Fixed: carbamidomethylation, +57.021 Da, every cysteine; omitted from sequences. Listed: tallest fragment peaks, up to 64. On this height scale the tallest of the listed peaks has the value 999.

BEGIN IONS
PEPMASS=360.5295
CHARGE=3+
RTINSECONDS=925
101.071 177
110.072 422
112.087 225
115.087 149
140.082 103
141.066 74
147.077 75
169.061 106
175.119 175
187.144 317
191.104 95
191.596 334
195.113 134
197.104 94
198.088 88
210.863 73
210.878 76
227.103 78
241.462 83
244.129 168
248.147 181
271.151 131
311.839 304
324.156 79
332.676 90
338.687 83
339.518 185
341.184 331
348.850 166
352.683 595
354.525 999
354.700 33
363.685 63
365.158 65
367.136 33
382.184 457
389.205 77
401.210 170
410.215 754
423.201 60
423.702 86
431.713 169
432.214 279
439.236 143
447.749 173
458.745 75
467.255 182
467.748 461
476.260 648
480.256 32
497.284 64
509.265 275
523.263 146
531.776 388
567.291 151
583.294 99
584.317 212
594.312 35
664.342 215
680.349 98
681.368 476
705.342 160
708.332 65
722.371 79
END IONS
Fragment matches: 147.077 is y(1), 244.129 is y(2), 341.184 is y(3), 497.284 is y(4), 584.317 is y(5), 681.368 is y(6), 447.749 is y(8)^2, 476.260 is y(9)^2, 583.294 is b(6), 467.255 is b(9)^2, 227.103 is y(2)-NH3, 324.156 is y(3)-NH3, 480.256 is y(4)-NH3, 567.291 is y(5)-NH3, 664.342 is y(6)-NH3, 332.676 is y(6)-NH3^2, 439.236 is y(8)-NH3^2, 467.748 is y(9)-NH3^2, 169.061 is b(2)-NH3, 382.184 is b(4)-NH3, 191.104 is b(4)-H2O^2, 191.596 is b(4)-NH3^2, 722.371 is b(7)-NH3, 410.215 is b(8)-NH3^2, 458.745 is b(9)-NH3^2, 101.071 is a(1), 354.525 is p-H2O^3, 195.113 is internal PP, 271.151 is internal GGR, 112.087 is imm(R-NH3)
Shortlist:
  QGGRPSRPPQ (prob. 99%)
Modifications: none
Molecular formula: C44H74N18O14
Calculated mass: 1078.5632 Da
Mass error: +3.2 ppm
Bond coverage: 8 of 9
Residues the ladder does not order: G3-R4

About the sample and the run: The origin of the sample is Homo sapiens. The sample: material: stimulated saliva; extract: LysC and trypsin digest; method: nano-LC C18 reversed phase, Q Exactive HF, top12 DDA HCD. Dissociation method: HCD.